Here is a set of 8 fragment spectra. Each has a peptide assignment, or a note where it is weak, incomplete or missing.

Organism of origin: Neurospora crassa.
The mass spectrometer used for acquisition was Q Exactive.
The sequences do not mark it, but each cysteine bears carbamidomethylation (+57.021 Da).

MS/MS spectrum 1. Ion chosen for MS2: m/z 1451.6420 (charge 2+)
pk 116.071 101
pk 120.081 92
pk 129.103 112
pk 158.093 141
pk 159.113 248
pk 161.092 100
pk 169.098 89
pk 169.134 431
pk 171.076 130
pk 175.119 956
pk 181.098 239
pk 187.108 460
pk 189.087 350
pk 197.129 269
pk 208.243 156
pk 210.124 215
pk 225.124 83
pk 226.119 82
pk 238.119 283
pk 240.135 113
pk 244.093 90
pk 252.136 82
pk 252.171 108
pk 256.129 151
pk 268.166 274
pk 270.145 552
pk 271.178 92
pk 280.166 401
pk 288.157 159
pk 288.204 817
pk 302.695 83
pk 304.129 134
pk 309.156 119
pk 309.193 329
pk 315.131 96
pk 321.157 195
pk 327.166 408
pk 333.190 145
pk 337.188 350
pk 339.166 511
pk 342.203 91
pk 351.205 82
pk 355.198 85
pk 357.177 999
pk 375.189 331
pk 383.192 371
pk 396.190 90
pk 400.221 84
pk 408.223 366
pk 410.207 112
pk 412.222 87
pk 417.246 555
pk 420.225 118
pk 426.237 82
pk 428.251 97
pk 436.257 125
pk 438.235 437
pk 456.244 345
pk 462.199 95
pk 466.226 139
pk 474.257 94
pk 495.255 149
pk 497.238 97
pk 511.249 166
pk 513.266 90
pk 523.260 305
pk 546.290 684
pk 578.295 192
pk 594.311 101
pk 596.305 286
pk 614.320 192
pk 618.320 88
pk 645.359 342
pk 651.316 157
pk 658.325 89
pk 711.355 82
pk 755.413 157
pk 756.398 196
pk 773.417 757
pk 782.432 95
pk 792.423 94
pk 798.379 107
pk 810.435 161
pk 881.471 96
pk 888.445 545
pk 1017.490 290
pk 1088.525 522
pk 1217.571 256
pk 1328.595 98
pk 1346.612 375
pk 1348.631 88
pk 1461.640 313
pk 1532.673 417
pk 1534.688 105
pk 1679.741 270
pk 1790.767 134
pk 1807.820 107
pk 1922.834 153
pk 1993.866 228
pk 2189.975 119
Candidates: unassigned

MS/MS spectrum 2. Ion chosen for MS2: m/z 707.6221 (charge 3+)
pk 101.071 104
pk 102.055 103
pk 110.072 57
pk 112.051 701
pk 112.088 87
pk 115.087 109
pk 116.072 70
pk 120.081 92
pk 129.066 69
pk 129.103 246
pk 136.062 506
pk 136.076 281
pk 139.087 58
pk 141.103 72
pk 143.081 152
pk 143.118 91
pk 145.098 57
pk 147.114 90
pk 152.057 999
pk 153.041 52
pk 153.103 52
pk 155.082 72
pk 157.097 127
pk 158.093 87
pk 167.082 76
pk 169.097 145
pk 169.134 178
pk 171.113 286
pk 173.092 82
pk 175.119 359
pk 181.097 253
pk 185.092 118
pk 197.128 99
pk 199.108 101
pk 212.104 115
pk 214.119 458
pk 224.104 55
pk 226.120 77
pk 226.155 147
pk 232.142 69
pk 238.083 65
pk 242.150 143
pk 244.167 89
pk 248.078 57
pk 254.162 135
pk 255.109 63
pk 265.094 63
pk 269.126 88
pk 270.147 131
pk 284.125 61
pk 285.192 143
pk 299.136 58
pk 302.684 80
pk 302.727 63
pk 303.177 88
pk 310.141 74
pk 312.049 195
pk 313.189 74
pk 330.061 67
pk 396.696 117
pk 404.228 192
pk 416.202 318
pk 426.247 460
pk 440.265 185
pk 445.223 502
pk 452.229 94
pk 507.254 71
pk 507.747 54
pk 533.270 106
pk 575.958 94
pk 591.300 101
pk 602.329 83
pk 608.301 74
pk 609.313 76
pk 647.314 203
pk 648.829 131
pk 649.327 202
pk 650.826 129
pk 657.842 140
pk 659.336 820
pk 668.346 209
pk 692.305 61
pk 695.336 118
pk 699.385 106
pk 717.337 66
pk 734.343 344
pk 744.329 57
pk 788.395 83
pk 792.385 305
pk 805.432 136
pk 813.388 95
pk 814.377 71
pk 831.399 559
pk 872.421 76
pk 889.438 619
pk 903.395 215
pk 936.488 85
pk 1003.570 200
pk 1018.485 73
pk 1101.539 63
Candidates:
  LGAANSDS[Phospho]VDS[Phospho]LPSNETAGR 0.55
  LGAANS[Phospho]DSVDS[Phospho]LPSNETAGR 0.25
  LGAANS[Phospho]DS[Phospho]VDSLPSNETAGR 0.15
Annotation, taking the likeliest candidate: 175.119 [y1]; 232.142 [y2]; 303.177 [y3]; 404.228 [y4]; 533.270 [y5]; 647.314 [y6]; 734.343 [y7]; 831.399 [y8]; 416.202 [y8 2+]; 171.113 [b2]; 242.150 [b3]; 313.189 [b4]; 158.093 [y1-NH3]; 813.388 [y8-H2O]; 814.377 [y8-NH3]; 507.254 [y10-H3PO4 2+]; 153.103 [b2-H2O]; 143.118 [a2]; 285.192 [a4]; 102.055 [imm E]; 112.088 [imm R-NH3]

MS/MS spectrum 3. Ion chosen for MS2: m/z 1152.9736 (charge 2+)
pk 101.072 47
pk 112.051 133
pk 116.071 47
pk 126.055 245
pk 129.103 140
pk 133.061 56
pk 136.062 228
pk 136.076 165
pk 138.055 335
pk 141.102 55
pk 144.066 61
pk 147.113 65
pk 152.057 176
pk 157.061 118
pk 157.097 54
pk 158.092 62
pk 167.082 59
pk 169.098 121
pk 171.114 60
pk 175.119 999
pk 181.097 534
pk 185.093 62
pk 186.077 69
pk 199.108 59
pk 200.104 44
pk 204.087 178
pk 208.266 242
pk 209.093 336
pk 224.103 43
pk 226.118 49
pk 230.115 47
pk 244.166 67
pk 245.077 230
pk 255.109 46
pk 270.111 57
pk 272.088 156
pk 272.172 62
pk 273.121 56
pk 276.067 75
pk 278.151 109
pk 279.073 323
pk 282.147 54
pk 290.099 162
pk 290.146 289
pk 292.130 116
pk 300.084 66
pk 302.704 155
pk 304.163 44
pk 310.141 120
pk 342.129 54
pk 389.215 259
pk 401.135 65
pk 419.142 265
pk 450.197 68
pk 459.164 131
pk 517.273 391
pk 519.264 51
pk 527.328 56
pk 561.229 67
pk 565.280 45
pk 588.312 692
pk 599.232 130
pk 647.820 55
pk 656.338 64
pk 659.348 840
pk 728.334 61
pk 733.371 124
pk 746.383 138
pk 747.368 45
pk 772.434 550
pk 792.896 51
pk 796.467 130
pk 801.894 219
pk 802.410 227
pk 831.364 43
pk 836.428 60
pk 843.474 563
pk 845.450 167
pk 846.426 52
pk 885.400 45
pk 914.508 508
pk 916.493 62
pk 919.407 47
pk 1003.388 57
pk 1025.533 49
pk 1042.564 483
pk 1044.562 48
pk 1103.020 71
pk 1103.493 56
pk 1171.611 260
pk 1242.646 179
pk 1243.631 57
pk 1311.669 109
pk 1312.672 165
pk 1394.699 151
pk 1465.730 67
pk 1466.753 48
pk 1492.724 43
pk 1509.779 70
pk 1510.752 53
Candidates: not identified

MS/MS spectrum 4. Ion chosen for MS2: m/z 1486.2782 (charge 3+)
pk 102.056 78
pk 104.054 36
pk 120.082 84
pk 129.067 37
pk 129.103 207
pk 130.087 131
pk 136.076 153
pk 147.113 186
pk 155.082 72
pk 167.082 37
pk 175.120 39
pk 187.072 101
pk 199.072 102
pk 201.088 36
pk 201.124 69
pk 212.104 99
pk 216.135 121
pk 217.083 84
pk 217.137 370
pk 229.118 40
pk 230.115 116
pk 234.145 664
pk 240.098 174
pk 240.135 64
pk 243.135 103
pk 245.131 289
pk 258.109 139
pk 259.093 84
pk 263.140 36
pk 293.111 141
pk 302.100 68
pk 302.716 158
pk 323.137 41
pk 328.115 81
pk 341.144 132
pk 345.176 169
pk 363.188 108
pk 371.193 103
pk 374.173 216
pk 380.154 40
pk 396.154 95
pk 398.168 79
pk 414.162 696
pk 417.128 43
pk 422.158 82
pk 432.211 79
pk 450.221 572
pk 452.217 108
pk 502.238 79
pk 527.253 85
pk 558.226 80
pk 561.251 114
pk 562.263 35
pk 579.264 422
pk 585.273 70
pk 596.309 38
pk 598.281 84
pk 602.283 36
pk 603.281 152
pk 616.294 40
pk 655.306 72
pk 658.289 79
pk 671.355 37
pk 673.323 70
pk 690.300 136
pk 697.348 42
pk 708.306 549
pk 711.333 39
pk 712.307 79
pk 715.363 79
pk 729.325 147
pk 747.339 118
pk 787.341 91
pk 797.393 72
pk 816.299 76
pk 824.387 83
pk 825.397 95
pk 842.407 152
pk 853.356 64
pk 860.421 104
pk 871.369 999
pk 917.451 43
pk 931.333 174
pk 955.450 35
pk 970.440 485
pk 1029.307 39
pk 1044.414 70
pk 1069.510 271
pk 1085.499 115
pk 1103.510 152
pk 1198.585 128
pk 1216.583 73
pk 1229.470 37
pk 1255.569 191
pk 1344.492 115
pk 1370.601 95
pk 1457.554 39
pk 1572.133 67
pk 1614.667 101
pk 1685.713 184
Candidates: no reliable match

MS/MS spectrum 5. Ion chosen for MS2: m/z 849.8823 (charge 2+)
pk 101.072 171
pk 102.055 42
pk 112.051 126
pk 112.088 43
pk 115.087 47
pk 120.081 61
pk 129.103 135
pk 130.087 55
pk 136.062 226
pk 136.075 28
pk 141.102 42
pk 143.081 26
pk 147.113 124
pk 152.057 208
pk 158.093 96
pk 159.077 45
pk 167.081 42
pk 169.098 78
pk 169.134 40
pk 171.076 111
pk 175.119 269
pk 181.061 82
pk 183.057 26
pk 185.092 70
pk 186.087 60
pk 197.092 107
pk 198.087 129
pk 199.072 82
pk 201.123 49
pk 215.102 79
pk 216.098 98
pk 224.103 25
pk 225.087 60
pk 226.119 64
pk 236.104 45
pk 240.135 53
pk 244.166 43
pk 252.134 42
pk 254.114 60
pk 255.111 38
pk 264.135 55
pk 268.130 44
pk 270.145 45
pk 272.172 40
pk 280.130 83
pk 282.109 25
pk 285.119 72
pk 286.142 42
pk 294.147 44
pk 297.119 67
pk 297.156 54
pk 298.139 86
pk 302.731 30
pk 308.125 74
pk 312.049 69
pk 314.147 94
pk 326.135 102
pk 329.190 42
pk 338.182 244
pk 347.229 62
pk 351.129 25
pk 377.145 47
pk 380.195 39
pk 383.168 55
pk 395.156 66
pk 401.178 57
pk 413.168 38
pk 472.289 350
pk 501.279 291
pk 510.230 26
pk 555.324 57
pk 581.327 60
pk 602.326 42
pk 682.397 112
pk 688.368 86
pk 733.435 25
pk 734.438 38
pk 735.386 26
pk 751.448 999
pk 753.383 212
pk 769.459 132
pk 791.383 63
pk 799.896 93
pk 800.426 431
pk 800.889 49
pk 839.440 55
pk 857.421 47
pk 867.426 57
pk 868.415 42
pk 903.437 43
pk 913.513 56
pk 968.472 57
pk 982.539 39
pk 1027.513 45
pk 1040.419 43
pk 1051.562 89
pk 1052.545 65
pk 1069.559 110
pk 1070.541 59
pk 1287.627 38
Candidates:
  NAQSMS[Phospho]SLPTTPTQR 0.55
  NAQSMSS[Phospho]LPTTPTQR 0.40
Annotation, taking the likeliest candidate: 175.119 [y1]; 501.279 [y4]; 602.326 [y5]; 800.426 [y7]; 913.513 [y8]; 186.087 [b2]; 314.147 [b3]; 401.178 [b4]; 982.539 [y9-H2O]; 1069.559 [y10-H3PO4]; 1287.627 [y12-H3PO4]; 297.119 [b3-NH3]; 383.168 [b4-H2O]; 158.093 [a2]; 800.889 [precursor-H3PO4 2+]; 101.072 [imm Q]; 112.088 [imm R-NH3]

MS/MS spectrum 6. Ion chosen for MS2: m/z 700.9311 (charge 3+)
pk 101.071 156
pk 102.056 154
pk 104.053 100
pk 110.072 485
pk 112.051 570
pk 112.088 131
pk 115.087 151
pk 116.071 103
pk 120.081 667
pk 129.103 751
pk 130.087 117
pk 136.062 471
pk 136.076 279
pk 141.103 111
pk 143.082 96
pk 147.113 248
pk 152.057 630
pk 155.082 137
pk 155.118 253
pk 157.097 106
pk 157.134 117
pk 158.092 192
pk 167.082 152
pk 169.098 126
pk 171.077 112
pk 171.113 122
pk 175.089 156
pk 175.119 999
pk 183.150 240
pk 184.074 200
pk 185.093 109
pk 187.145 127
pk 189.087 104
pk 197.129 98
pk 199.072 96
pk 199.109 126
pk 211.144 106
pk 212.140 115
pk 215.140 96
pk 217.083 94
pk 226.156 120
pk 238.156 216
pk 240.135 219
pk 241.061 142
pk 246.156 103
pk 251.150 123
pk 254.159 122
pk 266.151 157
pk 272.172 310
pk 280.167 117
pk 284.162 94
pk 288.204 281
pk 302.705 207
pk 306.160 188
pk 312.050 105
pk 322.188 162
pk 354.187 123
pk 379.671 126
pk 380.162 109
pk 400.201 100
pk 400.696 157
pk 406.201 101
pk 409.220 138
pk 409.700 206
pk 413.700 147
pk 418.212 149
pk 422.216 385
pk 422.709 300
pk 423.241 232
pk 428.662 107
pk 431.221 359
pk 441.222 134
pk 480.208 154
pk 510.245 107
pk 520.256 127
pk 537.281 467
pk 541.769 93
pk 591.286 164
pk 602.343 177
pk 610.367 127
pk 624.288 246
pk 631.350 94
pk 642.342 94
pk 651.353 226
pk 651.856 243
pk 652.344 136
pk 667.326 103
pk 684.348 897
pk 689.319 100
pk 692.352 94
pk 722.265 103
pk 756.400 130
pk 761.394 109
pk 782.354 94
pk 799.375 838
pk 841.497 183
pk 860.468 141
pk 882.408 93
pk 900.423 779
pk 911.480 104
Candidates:
  S[Phospho]RQSS[Phospho]NTS[Phospho]LTDFNTFR 0.30
  S[Phospho]RQSS[Phospho]NT[Phospho]SLTDFNTFR 0.20
  S[Phospho]RQSSNT[Phospho]S[Phospho]LTDFNTFR 0.15
  SRQS[Phospho]S[Phospho]NTS[Phospho]LTDFNTFR 0.10
  another sequence or form 0.25
Annotation, taking the likeliest candidate: 175.119 [y1]; 322.188 [y2]; 537.281 [y4]; 684.348 [y5]; 799.375 [y6]; 900.423 [y7]; 158.092 [y1-NH3]; 520.256 [y4-NH3]; 667.326 [y5-NH3]; 782.354 [y6-NH3]; 882.408 [y7-H2O]; 541.769 [y9-H3PO4 2+]; 354.187 [b3-H3PO4]; 441.222 [b4-H3PO4]; 722.265 [b6-H3PO4]; 101.071 [imm Q]; 112.088 [imm R-NH3]; 120.081 [imm F]

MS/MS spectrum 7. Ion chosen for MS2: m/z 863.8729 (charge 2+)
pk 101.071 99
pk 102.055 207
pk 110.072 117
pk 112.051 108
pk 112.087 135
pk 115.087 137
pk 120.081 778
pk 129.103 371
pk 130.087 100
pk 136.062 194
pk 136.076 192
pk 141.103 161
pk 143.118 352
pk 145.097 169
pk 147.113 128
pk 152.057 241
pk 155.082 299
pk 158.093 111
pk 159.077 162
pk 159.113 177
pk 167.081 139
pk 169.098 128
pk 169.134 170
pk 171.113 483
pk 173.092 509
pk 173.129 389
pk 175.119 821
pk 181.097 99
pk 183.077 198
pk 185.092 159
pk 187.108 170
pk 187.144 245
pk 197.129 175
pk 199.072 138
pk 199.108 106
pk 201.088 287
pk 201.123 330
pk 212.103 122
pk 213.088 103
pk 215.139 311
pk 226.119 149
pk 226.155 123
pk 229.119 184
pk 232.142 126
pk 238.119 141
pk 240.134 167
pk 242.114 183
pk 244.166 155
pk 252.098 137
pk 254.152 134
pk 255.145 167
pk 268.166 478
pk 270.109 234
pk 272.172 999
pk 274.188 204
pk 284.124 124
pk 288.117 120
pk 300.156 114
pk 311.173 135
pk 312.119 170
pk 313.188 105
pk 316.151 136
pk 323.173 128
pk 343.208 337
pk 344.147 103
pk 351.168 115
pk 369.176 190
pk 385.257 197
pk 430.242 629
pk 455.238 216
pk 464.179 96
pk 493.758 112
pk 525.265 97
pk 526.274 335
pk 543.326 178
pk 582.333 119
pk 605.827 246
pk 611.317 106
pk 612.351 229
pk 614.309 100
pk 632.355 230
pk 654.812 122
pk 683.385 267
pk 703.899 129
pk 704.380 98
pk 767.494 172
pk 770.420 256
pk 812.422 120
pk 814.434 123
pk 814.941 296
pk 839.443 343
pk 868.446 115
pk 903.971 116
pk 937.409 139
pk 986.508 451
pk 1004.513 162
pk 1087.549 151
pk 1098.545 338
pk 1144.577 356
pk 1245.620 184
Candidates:
  ATLT[Phospho]GTFSSAS[Phospho]ISAPR 0.55
  ATLTGT[Phospho]FSSAS[Phospho]ISAPR 0.20
  ATLTGTFS[Phospho]SAS[Phospho]ISAPR 0.15
Annotation, taking the likeliest candidate: 175.119 [y1]; 272.172 [y2]; 343.208 [y3]; 430.242 [y4]; 543.326 [y5]; 173.092 [b2]; 158.093 [y1-NH3]; 255.145 [y2-NH3]; 612.351 [y6-H3PO4]; 683.385 [y7-H3PO4]; 770.420 [y8-H3PO4]; 937.409 [y9-H2O]; 1004.513 [y10-H3PO4]; 155.082 [b2-H2O]; 268.166 [b3-H2O]; 145.097 [a2]; 112.087 [imm R-NH3]; 120.081 [imm F]

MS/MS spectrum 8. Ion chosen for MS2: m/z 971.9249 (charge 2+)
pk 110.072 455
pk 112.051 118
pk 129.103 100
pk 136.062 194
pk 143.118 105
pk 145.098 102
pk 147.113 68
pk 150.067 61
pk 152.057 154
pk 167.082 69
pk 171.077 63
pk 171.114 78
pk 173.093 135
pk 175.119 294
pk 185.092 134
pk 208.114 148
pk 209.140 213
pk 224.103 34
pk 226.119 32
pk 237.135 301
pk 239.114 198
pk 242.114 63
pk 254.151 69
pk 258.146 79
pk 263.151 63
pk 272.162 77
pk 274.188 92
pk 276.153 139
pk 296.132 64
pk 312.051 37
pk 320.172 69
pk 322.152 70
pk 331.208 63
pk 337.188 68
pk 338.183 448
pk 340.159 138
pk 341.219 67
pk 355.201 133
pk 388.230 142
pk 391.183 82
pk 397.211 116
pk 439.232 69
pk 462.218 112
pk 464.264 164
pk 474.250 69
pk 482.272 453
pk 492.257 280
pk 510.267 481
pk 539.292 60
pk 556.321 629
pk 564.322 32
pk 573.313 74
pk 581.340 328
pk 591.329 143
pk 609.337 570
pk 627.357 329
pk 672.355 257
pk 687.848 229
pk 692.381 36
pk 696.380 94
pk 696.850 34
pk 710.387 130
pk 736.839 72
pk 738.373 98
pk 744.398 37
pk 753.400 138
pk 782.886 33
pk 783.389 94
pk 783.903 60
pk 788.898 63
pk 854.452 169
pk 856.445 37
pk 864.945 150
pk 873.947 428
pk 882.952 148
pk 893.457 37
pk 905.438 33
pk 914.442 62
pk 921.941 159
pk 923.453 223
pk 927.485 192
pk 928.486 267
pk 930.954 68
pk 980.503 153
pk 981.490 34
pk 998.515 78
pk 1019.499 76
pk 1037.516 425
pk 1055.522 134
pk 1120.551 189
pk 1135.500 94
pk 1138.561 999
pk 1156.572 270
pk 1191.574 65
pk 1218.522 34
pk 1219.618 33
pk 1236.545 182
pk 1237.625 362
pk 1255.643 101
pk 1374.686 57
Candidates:
  GLTTHVT[Phospho]GGSTGS[Phospho]APAGGVR 0.85
  GLTTHVTGGS[Phospho]TGS[Phospho]APAGGVR 0.10
Formula: C73H125N25O33P2 | Share of listed intensity explained: 42% | Bond coverage: 10 of 19
Annotation, taking the likeliest candidate: 175.119 [y1]; 274.188 [y2]; 331.208 [y3]; 388.230 [y4]; 556.321 [y6]; 627.357 [y7]; 171.114 [b2]; 272.162 [b3]; 510.267 [b5]; 609.337 [b6]; 539.292 [y6-NH3]; 696.380 [y8-H3PO4]; 753.400 [y9-H3PO4]; 854.452 [y10-H3PO4]; 1055.522 [y13-H3PO4]; 1135.500 [y13-H2O]; 1236.545 [y14-H3PO4]; 736.839 [y16-H3PO4 2+]; 254.151 [b3-H2O]; 355.201 [b4-H2O]; 492.257 [b5-H2O]; 591.329 [b6-H2O]; 692.381 [b7-H3PO4]; 893.457 [b10-H3PO4]; 1218.522 [b13-H3PO4]; 143.118 [a2]; 482.272 [a5]; 581.340 [a6]; 226.119 [internal-PAG]; 320.172 [internal-THV-H2O]; 322.152 [internal-TTH-H2O]; 338.183 [internal-THV]; 340.159 [internal-TTH]; 439.232 [internal-TTHV]; 110.072 [imm H]